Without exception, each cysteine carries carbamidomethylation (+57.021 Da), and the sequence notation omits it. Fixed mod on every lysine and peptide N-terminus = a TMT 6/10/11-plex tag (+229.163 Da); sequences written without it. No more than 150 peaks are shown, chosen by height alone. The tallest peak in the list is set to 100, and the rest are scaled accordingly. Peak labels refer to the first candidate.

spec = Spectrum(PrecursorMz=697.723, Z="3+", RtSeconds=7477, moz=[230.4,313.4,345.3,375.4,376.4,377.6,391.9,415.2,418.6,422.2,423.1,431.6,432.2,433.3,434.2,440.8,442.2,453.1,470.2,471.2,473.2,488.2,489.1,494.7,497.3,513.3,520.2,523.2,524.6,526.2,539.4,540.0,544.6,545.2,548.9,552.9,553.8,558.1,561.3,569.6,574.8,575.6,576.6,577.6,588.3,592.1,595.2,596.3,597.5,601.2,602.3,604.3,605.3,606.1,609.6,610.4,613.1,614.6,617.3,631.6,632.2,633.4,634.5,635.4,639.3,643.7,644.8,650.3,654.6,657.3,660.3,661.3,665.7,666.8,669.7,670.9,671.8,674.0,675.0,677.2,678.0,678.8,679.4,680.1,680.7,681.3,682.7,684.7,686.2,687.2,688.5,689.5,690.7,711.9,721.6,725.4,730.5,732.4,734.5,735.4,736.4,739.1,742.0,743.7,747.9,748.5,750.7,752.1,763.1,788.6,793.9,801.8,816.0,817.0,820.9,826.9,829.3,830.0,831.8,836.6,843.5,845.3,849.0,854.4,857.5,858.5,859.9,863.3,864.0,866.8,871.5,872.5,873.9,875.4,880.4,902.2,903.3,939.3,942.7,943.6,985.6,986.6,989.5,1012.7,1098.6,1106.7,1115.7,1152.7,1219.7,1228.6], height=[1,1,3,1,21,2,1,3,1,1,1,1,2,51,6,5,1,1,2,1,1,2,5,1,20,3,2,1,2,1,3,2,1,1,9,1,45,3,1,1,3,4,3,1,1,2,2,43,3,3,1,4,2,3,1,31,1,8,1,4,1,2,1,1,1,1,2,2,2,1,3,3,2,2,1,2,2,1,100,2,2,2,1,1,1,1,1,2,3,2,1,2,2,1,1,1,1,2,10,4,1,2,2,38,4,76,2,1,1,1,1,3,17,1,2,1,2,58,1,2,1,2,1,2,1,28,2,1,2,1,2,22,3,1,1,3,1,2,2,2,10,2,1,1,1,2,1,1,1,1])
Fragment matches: 345.3 [b1]; 376.4 [y1]; 377.6 [y1 M+1]; 433.3 [y2]; 434.2 [y2 M+1]; 440.8 [b6^2]; 497.3 [b7^2]; 513.3 [b3]; 553.8 [b8^2]; 596.3 [y3]; 597.5 [y3 M+1]; 610.4 [b9^2]; 650.3 [b4]; 675.0 [b10^2]; 734.5 [b5-NH3]; 735.4 [b5-NH3 M+1]; 743.7 [y4]; 748.5 [b11^2]; 830.0 [b12^2]; 858.5 [b13^2]; 872.5 [y5]; 985.6 [y6]; 986.6 [y6 M+1]
Sequences that fit:
1) DPAHTELLLEFYGK	confident, 99%
Modified residues: only the fixed ones
Chemical formula: C92[13C]8H153N19[15N]2O27
Monoisotopic mass: 2090.1454 Da
Backbone bonds with an ion: 11 of 13
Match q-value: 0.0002
Protein match: HECT E3 ubiquitin ligase (PAPYR_1323, A0ABQ8UTH5)
Residues: 3831-3844
Species: Paratrimastix pyriformis
Observed mass: 2090.147 Da

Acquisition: Sample organism: Paratrimastix pyriformis. The sample: material: cells; tmt channels: differential centrifugation subcellular fractions (LOPIT). Proteins were subjected to digestion with trypsin. Precursors were fragmented using CID; instrument: Orbitrap Fusion. MS2 resolution: low (0.5 m/z tolerance).